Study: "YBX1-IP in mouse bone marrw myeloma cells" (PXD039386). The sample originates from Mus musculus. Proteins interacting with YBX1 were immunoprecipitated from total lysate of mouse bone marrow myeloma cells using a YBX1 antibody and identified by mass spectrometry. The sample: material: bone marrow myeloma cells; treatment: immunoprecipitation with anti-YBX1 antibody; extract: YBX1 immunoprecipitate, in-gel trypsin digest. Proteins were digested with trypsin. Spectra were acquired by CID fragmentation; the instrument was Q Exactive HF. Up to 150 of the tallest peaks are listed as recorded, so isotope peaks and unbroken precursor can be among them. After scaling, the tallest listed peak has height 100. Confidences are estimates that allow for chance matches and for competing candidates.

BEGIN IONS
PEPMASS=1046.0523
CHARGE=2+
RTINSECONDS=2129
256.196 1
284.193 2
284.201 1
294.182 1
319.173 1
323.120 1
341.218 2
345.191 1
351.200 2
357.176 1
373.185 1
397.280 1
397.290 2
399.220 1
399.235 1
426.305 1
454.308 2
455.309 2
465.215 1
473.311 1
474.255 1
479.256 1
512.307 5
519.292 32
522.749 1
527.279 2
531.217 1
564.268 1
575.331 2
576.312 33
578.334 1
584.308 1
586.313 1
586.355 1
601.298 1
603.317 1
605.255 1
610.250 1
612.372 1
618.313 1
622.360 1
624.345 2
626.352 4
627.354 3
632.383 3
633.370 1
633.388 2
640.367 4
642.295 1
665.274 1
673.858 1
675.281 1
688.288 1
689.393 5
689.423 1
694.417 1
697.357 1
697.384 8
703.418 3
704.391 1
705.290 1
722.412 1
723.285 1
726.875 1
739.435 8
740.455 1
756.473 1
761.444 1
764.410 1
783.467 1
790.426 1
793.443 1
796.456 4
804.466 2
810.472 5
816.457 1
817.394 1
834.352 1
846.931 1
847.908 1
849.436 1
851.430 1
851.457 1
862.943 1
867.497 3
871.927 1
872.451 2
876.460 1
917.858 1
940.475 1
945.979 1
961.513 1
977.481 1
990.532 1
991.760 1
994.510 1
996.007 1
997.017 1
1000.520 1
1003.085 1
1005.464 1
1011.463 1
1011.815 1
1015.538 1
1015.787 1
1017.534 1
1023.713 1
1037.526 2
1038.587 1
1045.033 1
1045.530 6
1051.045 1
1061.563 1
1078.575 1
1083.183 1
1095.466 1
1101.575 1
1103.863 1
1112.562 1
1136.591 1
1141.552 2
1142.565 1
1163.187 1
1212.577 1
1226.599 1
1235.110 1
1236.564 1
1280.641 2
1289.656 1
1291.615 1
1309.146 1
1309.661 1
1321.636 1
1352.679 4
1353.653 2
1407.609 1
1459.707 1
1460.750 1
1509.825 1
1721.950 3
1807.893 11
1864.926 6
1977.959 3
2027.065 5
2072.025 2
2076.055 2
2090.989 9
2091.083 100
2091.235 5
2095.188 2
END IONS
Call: IIGLDQVAGM[Oxidation]SE[Carbamidomethyl]TALPGAFK
Estimated confidence: 70%
Observed mass: 2090.090 Da
Matched peaks: 284.201 (b3) | 294.182 (y2) | 357.176 (LDQ internal) | 373.185 (PGAF internal) | 397.280 (b4) | 512.307 (b5) | 519.292 (y5) | 612.372 (a6) | 622.360 (b6-H2O) | 632.383 (y6) | 633.388 (y6 isotope) | 640.367 (b6) | 703.418 (y7) | 722.412 (b7-NH3) | 739.435 (b7) | 793.443 (b8-NH3) | 804.466 (y8) | 810.472 (b8) | 847.908 (y16^2) | 867.497 (b9) | 990.532 (y9) | 1037.526 (p-NH3^2) | 1101.575 (b11) | 1352.679 (y13) | 1459.707 (b14) | 1807.893 (y17) | 1864.926 (y18) | 2091.083 (p)